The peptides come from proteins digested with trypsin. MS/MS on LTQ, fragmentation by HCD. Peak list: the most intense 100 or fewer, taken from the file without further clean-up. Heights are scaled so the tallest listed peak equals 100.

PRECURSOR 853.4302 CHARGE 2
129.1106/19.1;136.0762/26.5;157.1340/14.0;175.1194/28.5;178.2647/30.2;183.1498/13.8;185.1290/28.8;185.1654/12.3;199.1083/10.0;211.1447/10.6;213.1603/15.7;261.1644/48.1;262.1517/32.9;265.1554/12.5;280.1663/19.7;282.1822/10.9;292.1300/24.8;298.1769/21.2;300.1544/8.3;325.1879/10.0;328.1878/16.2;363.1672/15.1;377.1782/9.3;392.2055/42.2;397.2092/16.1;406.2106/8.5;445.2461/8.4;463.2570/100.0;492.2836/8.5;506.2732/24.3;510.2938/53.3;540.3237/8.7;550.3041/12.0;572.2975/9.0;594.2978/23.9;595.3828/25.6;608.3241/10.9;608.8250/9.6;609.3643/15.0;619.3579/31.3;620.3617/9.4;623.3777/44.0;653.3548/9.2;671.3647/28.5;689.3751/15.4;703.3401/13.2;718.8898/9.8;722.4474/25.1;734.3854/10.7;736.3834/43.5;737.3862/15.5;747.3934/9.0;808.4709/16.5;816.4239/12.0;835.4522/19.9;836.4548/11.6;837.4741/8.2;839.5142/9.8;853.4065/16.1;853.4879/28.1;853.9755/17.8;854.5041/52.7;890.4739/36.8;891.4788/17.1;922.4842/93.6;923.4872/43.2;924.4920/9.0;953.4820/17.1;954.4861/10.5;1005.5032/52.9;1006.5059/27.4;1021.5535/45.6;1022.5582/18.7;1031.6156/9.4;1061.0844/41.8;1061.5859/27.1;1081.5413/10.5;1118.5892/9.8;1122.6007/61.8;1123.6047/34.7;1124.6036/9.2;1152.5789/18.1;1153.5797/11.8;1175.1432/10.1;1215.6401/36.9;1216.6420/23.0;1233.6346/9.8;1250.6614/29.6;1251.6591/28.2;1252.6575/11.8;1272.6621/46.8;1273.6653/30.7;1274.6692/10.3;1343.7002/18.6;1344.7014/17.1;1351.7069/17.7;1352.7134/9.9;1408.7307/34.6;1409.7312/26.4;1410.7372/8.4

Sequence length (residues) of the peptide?
Peptide length = 17 residues.

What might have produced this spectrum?
GAYAAGPLN[Deamidated]GVDLPAYR
Est. probability: 99%

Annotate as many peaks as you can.
Imm-Y = 136.0762, y1 = 175.1194, internal-LPA = 282.1822, b3 = 292.1300, internal-VDL = 328.1878, b4 = 363.1672, internal-DLPA = 397.2092, internal-LPAY = 445.2461, y4 = 506.2732, y11 2+ = 608.3241, y11 2+ iso1 = 608.8250, y5 = 619.3579, y5 iso1 = 620.3617, y6 = 734.3854, y7-NH3 = 816.4239, y8 = 890.4739, y8 iso1 = 891.4788, y9 = 1005.5032, y9 iso1 = 1006.5059, y10 = 1118.5892, y11 = 1215.6401, y11 iso1 = 1216.6420, y12 = 1272.6621, y12 iso1 = 1273.6653, y12 iso2 = 1274.6692, y13 = 1343.7002, y13 iso1 = 1344.7014